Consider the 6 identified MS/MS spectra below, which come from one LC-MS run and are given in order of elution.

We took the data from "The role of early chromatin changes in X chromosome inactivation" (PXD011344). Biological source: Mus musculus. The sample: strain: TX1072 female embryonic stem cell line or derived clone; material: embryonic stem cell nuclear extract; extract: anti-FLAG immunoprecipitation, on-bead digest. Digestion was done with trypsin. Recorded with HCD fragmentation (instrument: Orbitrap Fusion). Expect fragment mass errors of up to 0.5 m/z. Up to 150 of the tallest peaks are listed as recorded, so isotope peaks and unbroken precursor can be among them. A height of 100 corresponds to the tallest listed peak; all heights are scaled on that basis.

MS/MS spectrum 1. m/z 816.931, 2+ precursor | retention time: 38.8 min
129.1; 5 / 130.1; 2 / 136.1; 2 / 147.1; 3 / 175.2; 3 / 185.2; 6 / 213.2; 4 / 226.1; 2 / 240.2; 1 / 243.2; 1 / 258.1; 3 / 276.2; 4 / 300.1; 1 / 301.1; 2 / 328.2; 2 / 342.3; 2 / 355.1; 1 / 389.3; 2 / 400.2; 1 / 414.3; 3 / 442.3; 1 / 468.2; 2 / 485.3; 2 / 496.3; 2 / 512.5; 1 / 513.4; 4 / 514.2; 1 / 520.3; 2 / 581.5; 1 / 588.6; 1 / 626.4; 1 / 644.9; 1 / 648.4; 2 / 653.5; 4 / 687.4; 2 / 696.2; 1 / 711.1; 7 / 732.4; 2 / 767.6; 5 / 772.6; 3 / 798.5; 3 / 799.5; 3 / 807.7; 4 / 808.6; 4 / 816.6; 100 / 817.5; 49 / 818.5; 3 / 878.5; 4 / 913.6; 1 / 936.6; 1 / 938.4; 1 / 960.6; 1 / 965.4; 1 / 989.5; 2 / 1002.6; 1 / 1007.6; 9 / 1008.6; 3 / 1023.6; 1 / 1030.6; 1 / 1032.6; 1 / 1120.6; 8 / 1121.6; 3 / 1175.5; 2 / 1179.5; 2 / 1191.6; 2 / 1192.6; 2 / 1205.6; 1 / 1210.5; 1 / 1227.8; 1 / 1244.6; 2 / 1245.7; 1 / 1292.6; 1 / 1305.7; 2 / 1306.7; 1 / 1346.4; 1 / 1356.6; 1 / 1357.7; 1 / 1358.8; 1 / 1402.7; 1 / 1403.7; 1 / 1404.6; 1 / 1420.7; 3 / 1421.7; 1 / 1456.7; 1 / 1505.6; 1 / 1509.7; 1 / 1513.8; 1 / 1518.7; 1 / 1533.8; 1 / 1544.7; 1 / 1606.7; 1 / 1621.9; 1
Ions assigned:
147.1 y1
276.2 y2
389.3 y3
520.3 y4
648.4 y5
878.5 y7
1007.6 y8
1120.6 y9
1191.6 y10
1305.7 y11
653.5 y11^2+
1420.7 y12
711.1 y12^2+
1533.8 y13
767.6 y13^2+
213.2 b2
328.2 b3
442.3 b4
513.4 b5
626.4 b6
1244.6 b11
1357.7 b12
129.1 y1-H2O
258.1 y2-H2O
989.5 y8-H2O
1402.7 y12-H2O
1403.7 y12-NH3
496.3 b5-NH3
185.2 a2
414.3 a4
485.3 a5
807.7 parent-H2O^2+
514.2 b5 13C
1008.6 y8 13C
1121.6 y9 13C
1192.6 y10 13C
1245.7 b11 13C
1306.7 y11 13C
1358.8 b12 13C
1404.6 y12-NH3 13C
1421.7 y12 13C
Suggested sequence: VLDNAIETEKMIEK
Confidence in the match: confident
Share of listed intensity explained: 35%
Measured neutral mass: 1631.847 Da

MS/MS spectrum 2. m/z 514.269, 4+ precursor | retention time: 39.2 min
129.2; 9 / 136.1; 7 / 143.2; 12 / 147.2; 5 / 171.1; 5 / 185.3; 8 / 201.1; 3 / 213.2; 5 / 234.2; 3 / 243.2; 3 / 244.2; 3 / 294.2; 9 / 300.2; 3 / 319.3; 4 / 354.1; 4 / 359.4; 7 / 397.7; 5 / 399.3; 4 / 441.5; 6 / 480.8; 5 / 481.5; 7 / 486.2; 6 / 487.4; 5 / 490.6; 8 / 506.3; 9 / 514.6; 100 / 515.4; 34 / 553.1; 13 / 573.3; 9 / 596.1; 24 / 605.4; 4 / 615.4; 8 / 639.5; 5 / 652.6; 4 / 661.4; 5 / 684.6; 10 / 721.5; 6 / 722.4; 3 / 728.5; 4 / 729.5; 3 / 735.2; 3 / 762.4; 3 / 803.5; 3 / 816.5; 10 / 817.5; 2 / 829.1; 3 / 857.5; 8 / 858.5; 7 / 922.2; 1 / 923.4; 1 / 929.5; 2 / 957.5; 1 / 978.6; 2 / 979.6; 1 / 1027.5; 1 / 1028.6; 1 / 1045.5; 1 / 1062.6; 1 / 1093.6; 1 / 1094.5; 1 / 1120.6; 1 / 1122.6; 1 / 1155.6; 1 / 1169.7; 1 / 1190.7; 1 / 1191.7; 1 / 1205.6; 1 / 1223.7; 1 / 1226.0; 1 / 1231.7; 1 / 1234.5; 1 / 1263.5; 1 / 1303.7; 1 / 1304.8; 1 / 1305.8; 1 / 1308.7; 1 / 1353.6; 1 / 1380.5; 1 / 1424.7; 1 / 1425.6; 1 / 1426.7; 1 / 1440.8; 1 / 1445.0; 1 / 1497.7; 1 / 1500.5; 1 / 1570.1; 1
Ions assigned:
147.2 y1
234.2 y2
721.5 y6
978.6 y8
1093.6 y9
1190.7 y10
596.1 y10^2+
397.7 y10^3+
1303.7 y11
652.6 y11^2+
1440.8 y12
829.1 y14^2+
553.1 y14^3+
922.2 y16^2+
615.4 y16^3+
243.2 b5^2+
481.5 b9^2+
1205.6 b11
129.2 y1-H2O
605.4 y5-NH3
722.4 y6 13C
979.6 y8 13C
1191.7 y10 13C
1304.8 y11 13C
Suggested sequence: NPSVSEHLPDEKVQLFSK
Confidence in the match: confident
Share of listed intensity explained: 24%
Measured neutral mass: 2053.047 Da

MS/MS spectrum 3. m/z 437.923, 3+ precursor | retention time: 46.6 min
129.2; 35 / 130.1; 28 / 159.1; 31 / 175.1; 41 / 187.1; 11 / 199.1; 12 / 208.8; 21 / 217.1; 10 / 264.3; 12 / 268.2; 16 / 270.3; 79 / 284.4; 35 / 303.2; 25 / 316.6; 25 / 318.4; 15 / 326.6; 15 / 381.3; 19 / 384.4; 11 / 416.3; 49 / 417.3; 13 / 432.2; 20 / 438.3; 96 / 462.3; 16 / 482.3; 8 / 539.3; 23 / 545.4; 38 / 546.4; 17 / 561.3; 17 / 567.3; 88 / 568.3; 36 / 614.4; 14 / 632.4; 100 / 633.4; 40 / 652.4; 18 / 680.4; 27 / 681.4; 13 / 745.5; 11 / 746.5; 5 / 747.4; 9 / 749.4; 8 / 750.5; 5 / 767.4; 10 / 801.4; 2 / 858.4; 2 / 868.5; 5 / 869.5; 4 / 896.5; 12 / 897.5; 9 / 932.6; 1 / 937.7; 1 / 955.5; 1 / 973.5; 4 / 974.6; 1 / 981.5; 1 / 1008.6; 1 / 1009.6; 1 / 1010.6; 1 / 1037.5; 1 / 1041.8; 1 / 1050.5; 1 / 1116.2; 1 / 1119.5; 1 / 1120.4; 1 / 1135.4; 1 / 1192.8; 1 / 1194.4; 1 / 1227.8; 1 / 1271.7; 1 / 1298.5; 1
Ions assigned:
175.1 y1
303.2 y2
416.3 y3
208.8 y3^2+
545.4 y4
632.4 y5
316.6 y5^2+
745.5 y6
268.2 b2
381.3 b3
567.3 b4
284.4 b4^2+
680.4 b5
767.4 b6
384.4 b6^2+
896.5 b7
1009.6 b8
614.4 y5-H2O
749.4 b6-H2O
539.3 a4
868.5 a7
432.2 parent-H2O^3+
159.1 immonium W
417.3 y3 13C
546.4 y4 13C
568.3 b4 13C
633.4 y5 13C
681.4 b5 13C
746.5 y6 13C
897.5 b7 13C
1010.6 b8 13C
Suggested sequence: [-17.0265]-QRLWLSELKR
Confidence in the match: confident
Share of listed intensity explained: 65%
Measured neutral mass: 1310.747 Da

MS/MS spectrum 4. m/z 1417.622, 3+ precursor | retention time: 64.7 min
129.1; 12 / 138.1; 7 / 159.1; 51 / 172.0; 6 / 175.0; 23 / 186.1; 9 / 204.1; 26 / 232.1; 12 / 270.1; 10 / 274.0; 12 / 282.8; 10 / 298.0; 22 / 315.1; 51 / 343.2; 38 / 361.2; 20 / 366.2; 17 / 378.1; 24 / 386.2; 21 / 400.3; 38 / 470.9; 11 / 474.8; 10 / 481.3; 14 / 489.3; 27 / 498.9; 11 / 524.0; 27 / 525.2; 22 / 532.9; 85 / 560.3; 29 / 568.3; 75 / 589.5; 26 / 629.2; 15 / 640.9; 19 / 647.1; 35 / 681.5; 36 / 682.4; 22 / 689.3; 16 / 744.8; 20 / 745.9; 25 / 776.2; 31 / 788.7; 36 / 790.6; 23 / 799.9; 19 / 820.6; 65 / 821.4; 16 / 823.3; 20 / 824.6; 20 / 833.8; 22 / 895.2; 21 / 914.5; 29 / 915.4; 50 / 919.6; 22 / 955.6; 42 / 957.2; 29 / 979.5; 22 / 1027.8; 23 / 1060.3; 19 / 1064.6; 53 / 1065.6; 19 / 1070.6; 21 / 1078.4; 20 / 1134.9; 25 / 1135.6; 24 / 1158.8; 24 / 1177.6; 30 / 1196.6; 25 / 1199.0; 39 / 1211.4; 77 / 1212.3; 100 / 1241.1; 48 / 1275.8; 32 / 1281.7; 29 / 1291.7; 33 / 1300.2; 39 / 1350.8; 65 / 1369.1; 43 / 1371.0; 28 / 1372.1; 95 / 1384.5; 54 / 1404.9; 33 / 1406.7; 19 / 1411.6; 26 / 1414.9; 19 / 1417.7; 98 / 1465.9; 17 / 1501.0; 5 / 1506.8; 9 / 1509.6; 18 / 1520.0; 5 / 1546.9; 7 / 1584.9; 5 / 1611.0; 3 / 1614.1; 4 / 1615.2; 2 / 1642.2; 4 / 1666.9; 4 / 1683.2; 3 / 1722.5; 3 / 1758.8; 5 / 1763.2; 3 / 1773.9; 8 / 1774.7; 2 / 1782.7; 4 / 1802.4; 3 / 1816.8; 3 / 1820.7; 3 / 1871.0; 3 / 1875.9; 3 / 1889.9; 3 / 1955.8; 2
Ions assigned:
232.1 y2
400.3 y4
568.3 y6
681.5 y7
1064.6 y11
532.9 y11^2+
1177.6 y12
589.5 y12^2+
955.6 y18^2+
1134.9 y21^2+
1199.0 y22^2+
799.9 y22^3+
1300.2 y24^2+
1350.8 y25^2+
1465.9 y27^2+
1509.6 y28^2+
361.2 b3
489.3 b4
560.3 b5
343.2 b3-H2O
629.2 b6-H2O
175.0 b2 or y1
647.1 b6 or y13^2+
776.2 b7 or y15^2+
833.8 y23^3+ or y16^2+
1411.6 parent-H2O^3+
159.1 immonium W
1065.6 y11 13C
Suggested sequence: SSWQASETEDLSTETTTQDEDEDDEEDLPGTKLPAPAGR
Confidence in the match: confident
Share of listed intensity explained: 36%
Measured neutral mass: 4249.844 Da

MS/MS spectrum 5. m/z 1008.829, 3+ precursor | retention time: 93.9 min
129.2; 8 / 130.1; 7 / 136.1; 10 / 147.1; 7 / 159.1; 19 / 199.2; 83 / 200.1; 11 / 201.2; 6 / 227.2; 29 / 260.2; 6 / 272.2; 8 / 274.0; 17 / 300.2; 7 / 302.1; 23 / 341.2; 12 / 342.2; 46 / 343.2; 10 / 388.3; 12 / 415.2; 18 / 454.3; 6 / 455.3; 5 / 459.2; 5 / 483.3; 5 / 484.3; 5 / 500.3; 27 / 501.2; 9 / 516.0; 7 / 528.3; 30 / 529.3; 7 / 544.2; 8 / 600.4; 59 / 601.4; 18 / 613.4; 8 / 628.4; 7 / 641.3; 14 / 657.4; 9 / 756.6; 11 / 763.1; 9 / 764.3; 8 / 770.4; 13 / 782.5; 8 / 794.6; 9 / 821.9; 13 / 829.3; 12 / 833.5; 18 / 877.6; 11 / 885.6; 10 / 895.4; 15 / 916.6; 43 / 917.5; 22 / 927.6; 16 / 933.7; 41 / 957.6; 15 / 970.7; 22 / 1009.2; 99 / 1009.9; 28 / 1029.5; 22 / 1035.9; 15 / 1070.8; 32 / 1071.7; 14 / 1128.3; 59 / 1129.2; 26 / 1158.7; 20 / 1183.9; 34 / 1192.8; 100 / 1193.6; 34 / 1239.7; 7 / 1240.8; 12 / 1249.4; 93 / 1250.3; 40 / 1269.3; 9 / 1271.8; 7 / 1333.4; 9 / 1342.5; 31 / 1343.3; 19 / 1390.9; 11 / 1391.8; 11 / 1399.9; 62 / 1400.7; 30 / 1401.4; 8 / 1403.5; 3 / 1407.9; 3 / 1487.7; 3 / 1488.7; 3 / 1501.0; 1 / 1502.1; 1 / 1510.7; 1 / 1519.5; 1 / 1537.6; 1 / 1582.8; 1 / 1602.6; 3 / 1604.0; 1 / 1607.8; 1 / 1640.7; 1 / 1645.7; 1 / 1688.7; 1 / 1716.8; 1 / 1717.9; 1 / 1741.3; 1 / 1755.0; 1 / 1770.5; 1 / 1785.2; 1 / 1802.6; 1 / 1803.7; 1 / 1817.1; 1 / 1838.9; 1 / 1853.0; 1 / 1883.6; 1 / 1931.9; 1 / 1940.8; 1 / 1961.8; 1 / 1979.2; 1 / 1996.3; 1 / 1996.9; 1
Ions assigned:
147.1 y1
260.2 y2
388.3 y3
600.4 y5
829.3 y7
415.2 y7^2+
916.6 y8
1029.5 y9
1158.7 y10
1271.8 y11
1400.7 y12
1487.7 y13
1853.0 y16
970.7 y17^2+
1070.8 y19^2+
1128.3 y20^2+
1192.8 y21^2+
1249.4 y22^2+
1342.5 y23^2+
895.4 y23^3+
1399.9 y24^2+
227.2 b2
342.2 b3
528.3 b4
641.3 b5
770.4 b6
877.6 b15^2+
129.2 y1-H2O
199.2 a2
500.3 a4
613.4 a5
933.7 y24^3+ or b16^2+
159.1 immonium W
529.3 b4 13C
601.4 y5 13C
917.5 y8 13C
1488.7 y13 13C
Suggested sequence: LIDWLEDAESHLDSELEISNDPDKIK
Confidence in the match: confident
Share of listed intensity explained: 60%
Measured neutral mass: 3023.465 Da

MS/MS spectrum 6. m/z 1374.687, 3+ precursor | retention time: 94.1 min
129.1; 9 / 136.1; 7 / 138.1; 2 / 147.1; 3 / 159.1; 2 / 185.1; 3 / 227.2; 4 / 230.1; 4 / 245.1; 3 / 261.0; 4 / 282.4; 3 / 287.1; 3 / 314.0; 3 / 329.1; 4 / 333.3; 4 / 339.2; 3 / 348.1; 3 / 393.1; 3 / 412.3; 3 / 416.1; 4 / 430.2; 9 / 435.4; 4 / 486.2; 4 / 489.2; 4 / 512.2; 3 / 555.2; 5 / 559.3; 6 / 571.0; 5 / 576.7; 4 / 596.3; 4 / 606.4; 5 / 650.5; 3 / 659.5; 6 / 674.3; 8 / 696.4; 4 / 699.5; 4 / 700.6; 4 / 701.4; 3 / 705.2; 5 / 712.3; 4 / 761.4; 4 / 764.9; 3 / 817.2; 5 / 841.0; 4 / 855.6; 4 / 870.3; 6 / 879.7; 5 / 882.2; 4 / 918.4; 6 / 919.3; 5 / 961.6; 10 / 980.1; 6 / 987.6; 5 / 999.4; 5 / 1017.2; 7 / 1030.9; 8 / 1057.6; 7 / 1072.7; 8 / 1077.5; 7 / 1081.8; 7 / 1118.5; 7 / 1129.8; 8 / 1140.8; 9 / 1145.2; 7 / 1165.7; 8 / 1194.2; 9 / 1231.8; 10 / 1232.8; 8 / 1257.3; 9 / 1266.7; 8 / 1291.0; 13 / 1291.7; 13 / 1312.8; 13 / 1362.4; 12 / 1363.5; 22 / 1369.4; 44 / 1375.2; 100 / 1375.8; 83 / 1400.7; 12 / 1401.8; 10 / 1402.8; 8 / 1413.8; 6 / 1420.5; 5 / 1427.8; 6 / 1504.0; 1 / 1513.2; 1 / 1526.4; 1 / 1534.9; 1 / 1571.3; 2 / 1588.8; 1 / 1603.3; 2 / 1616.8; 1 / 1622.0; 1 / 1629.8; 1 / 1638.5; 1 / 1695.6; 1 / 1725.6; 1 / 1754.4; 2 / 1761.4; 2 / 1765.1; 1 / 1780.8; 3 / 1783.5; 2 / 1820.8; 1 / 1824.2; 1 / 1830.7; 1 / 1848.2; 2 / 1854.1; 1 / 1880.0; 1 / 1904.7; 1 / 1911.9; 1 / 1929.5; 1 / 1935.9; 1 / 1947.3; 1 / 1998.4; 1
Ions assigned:
147.1 y1
333.3 y3
489.2 y5
245.1 y5^2+
659.5 y7
961.6 y11
1400.7 y15
1291.0 y25^2+
1504.0 y29^2+
1603.3 y31^2+
1231.8 y35^3+
430.2 b4
559.3 b5
674.3 b6
918.4 b8
1427.8 b13
129.1 y1-H2O
412.3 b4-H2O
999.4 b9-H2O
1401.8 y15 13C
Suggested sequence: ETKAEDEDVVLTPDGTREFLTFEVPLNDSGSAGLGVSVK
Confidence in the match: probable
Share of listed intensity explained: 18%
Measured neutral mass: 4121.039 Da